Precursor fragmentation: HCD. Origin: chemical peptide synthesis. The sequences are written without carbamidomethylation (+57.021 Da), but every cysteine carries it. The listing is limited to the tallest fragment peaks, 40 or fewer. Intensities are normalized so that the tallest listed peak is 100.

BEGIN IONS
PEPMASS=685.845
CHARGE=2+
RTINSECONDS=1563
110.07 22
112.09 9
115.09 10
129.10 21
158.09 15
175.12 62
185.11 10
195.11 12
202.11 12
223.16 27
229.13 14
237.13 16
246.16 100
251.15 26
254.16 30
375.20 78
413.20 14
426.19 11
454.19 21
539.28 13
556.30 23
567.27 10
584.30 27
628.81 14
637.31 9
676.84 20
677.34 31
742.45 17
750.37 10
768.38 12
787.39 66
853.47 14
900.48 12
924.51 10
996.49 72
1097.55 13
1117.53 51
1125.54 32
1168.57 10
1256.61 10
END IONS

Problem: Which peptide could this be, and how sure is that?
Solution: PRGCLPSIDEAR - confident

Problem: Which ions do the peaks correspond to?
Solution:
ion	m/z
immonium R-NH3	112.09
y1-NH3	158.09
y1	175.12
y2-NH3	229.13
b2-NH3	237.13
y2	246.16
b2	254.16
y3	375.20
PSID internal	413.20
b4-NH3	454.19
a5	556.30
b5-NH3	567.27
b5	584.30
y11-NH3++	628.81
y11++	637.31
p-H2O++	676.84
p-NH3++	677.34
b7-H2O	750.37
b7	768.38
y7	787.39
y8	900.48
b9	996.49
a10	1097.55
y10	1117.53
b10	1125.54
y11-NH3	1256.61